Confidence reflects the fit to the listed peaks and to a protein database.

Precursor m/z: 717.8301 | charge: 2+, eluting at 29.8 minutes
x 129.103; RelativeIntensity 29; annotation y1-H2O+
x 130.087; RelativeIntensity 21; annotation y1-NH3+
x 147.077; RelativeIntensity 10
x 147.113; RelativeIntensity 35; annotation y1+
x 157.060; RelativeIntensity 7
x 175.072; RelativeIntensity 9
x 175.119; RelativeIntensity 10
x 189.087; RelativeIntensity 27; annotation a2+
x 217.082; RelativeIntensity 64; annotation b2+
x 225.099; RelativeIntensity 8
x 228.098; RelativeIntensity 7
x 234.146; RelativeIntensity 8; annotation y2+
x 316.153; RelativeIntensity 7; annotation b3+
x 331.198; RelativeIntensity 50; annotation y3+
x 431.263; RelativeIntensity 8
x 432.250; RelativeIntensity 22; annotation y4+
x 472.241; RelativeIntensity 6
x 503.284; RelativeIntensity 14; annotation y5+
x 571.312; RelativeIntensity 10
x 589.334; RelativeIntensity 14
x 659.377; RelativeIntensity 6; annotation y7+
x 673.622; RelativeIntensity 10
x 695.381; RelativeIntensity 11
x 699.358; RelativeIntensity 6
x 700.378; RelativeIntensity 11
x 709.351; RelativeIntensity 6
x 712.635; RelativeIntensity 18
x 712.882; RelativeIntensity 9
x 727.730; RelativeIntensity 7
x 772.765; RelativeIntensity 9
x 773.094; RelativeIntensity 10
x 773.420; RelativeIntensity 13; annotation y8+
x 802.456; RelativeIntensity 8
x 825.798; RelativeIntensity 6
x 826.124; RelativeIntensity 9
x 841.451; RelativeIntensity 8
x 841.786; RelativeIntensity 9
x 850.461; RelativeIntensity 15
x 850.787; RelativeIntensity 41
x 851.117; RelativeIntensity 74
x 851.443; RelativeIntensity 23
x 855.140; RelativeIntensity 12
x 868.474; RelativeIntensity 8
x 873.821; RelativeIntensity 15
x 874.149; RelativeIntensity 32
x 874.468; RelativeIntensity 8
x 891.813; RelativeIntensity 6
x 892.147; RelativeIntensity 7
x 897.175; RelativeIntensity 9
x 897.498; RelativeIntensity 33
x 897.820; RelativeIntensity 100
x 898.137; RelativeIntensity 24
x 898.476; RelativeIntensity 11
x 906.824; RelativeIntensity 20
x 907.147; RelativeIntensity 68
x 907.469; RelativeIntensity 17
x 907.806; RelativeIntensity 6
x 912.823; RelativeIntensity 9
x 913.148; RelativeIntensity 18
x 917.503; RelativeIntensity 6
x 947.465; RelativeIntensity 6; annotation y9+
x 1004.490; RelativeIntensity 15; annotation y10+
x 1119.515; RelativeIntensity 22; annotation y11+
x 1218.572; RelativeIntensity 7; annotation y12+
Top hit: SEVDGC[Propionamide]NGVATPSK, 90%
Modified residues: propionamide on C6; Intensity explained: 31%; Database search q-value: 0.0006; Order taken from the database: S1-E2, G8-V9

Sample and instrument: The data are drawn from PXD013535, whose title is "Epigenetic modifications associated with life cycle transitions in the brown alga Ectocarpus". This sample is of Ectocarpus siliculosus origin. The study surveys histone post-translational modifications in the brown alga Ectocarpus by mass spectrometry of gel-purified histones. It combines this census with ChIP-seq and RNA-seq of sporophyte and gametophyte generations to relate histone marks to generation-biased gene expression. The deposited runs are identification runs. The proteins had been digested by trypsin. The mass spectrometer used was Q Exactive HF-X, with HCD as the fragmentation method.